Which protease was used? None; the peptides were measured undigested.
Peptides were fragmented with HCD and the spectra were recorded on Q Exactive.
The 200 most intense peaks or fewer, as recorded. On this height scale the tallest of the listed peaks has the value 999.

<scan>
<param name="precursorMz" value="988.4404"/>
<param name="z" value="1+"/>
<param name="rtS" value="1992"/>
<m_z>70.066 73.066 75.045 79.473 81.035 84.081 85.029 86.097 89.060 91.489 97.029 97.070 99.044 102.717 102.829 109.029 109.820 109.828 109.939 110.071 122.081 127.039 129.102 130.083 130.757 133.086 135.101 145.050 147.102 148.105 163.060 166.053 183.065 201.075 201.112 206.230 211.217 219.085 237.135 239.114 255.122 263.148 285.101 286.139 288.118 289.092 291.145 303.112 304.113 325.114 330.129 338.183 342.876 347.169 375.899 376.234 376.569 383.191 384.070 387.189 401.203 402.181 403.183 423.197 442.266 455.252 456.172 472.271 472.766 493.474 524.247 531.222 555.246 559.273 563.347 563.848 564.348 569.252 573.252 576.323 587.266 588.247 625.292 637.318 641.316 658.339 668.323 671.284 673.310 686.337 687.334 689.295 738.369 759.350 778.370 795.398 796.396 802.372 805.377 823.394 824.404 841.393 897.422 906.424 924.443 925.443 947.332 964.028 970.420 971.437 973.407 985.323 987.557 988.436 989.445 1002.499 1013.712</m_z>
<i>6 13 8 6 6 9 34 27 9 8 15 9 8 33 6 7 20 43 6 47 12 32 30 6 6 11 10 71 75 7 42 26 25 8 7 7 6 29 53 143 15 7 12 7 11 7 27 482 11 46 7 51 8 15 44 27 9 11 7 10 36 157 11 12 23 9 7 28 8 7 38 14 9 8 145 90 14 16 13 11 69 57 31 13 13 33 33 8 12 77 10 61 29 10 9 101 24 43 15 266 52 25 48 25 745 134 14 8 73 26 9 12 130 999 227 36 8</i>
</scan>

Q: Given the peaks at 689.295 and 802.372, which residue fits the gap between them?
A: Peak-to-peak difference 113.077; matches leucine or isoleucine (L/I), residue mass 113.084.

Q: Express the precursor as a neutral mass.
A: First m/z − 1.00728, then × 1: 987.433 Da.

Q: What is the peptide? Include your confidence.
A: GEITGEVHM(ox)
Estimated probability: 99%
Also possible: none

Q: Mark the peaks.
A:
  166.053 y1
  303.112 y2
  402.181 y3
  531.222 y4
  588.247 y5
  689.295 y6
  802.372 y7
  401.203 b4
  587.266 b6
  686.337 b7
  823.394 b8
  239.114 y2-CH4SO
  285.101 y2-H2O
  338.183 y3-CH4SO
  524.247 y5-CH4SO
  625.292 y6-CH4SO
  671.284 y6-H2O
  383.191 b4-H2O
  569.252 b6-H2O
  668.323 b7-H2O
  805.377 b8-H2O
  559.273 a6
  658.339 a7
  795.398 a8
  924.443 p-CH4SO
  970.420 p-H2O
  988.436 p
  286.139 internal GEV
  288.118 internal TGE
  387.189 internal TGEV
  423.197 internal GEVH
  86.097 L/I immonium
  110.071 H immonium
  304.113 y2 13C
  403.183 y3 13C
  687.334 b7 13C
  796.396 a8 13C
  824.404 b8 13C
  925.443 p-CH4SO 13C
  989.445 p 13C